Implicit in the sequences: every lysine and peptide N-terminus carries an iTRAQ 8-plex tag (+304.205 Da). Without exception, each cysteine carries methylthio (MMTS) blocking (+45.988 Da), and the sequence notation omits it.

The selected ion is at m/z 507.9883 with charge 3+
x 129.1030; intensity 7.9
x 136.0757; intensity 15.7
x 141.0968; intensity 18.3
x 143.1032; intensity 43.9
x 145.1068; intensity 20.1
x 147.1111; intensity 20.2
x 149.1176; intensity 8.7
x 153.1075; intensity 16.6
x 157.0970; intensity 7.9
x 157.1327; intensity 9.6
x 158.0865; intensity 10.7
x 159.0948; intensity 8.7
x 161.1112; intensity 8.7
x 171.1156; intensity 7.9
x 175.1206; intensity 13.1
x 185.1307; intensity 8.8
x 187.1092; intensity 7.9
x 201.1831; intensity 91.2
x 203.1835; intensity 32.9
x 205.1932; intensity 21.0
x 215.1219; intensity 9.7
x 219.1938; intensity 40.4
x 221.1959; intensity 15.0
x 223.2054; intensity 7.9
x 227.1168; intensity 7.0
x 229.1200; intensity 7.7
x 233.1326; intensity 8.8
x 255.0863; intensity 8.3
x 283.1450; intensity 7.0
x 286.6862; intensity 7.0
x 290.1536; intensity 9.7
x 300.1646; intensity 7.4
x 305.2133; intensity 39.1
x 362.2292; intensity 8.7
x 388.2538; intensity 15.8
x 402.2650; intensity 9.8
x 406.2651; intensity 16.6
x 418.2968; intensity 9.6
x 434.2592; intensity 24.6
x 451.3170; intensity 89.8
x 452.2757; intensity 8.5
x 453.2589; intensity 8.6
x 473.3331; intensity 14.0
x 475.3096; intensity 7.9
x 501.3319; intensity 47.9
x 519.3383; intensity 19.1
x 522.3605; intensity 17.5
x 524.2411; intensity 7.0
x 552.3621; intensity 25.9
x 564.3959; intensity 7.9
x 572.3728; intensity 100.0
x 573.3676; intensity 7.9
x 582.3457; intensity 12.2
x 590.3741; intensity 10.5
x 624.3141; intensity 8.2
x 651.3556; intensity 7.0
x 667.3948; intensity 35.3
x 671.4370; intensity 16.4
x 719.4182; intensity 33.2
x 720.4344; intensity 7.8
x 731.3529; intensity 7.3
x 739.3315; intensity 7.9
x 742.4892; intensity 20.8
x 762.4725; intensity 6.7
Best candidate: PVAVALDTK
Confidence: fairly high
Lower-ranked matches: -
Elemental formula: C55[13C]14H120N16[15N]2O19
Precursor mass error: +2.8 ppm
Matched intensity: 35%
Bond coverage: 8 of 8
Assigned peaks:
m/z 451.3170: y1 +K
m/z 552.3621: y2 +T
m/z 667.3948: y3 +D
m/z 402.2650: b1 +P
m/z 501.3319: b2 +V
m/z 572.3728: b3 +A
m/z 671.4370: b4 +V
m/z 742.4892: b5 +A
m/z 762.4725: y4-H2O
m/z 473.3331: a2
m/z 305.2133: whole tag

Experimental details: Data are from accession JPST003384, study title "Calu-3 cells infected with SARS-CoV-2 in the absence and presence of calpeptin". Taxon: Homo sapiens. Recorded for this sample: strain: Calu-3; material: cells. Cleavage enzyme: trypsin. The measurements were made on TripleTOF 5600.